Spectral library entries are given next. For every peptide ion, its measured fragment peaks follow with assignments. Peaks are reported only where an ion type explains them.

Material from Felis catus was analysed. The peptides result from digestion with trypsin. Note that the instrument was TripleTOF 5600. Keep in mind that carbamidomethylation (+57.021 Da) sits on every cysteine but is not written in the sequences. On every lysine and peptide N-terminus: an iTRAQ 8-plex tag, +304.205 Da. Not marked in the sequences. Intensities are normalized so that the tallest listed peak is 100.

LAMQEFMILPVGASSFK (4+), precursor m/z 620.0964
104.053 10 imm. M
157.097 4 int(VG)
169.134 34 int(PV-CO)
197.128 12 int(PV)
211.145 6 int(LP)
217.136 10 int(MI-CO)
227.176 4 int(IL)
245.132 8 int(MI)
251.119 11 int(FM-CO)
254.150 29 int(PVG)
258.106 9 int(QE)
277.116 7 int(EF)
279.116 15 int(FM)
390.302 11 a1+
392.203 4 int(FMI)
418.294 71 b1+
451.314 51 y1+
461.333 9 a2+
489.328 100 b2+
598.386 17 y2+
685.420 14 y3+
748.434 36 b4+
772.450 12 y4+
877.472 60 b5+
882.489 4 y6-H2O+
900.497 18 y6+
999.583 6 y7+
1024.530 35 b6+
1096.640 5 y8+
1155.579 21 b7+
1268.678 5 b8+
Confidence: high, 99%

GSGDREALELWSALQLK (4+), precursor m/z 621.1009
159.092 67 imm. W
362.239 9 b1+
451.318 100 y1+
564.406 65 y2+
610.327 15 b9++
674.447 14 y3-H2O+
675.428 24 y3-NH3+
692.461 11 y3+
794.393 28 b12-H2O++
805.535 10 y4+
829.934 16 b13-H2O++
830.420 8 b13-NH3++
838.915 11 b13++
960.482 9 b7-NH3+
977.485 9 b7+
1090.575 20 b8+
1219.630 20 b9+
1332.703 73 b10+
1490.792 14 a11+
1518.783 25 b11+
1587.822 48 b12-H2O+
1605.824 23 b12+
Confidence: high, 99%

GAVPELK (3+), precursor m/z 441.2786
305.211 17 tag ion
362.233 53 b1+
405.279 22 a2+
433.267 100 b2+
445.278 6 y5++
451.314 39 y1+
532.330 18 b3+
564.396 29 y2+
676.416 2 y3-NH3+
693.448 9 y3+
790.500 5 y4+
Confidence: high, 99%

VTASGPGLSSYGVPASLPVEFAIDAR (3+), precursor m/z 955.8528
136.075 17 imm. Y
141.101 7 int(PA-CO)
169.096 13 int(PA)
169.134 6 int(VP-CO)
175.120 6 y1+
197.127 6 int(VP)
221.093 4 int(YG)
229.126 5 y2-NH3+
238.118 18 int(PAS-H2O)
246.156 57 y2+
256.127 22 int(PAS)
308.127 5 int(SYG)
326.174 10 int(PVE)
361.186 4 y3+
369.213 6 int(PASL)
376.282 5 a1+
404.279 45 b1+
487.325 4 b2-H2O+
505.328 12 b2+
545.305 6 y5+
558.357 7 b3-H2O+
576.366 19 b3+
645.389 6 b4-H2O+
663.393 17 b4+
692.366 12 y6+
720.409 36 b5+
856.479 4 b7-H2O+
874.499 49 b7+
920.487 4 y8+
959.581 9 a8+
987.571 12 b8+
1017.533 91 y9+
1056.607 5 b9-H2O+
1074.629 6 b9+
1130.640 7 y10+
1143.638 15 b10-H2O+
1161.624 7 b10+
1217.656 15 y11+
1288.712 6 y12+
1381.717 18 b12+
1385.758 100 y13+
1480.808 14 b13+
Confidence: high, 99%

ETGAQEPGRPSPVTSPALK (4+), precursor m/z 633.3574
256.128 18 int(SPA)
311.181 21 int(PGR)
366.753 24 y4++
434.249 56 b1+
451.326 82 y1+
535.302 16 b2+
564.408 65 y2+
574.316 19 b3-H2O+
592.332 65 b3+
615.821 15 b9++
635.368 16 a4+
635.430 62 y3+
663.362 100 b4+
698.853 21 b11-H2O++
774.400 32 b5-NH3+
890.968 21 b15-H2O++
920.451 42 b6+
1414.742 41 b11+
1610.858 40 b13+
1711.894 27 b14+
Confidence: high, 99%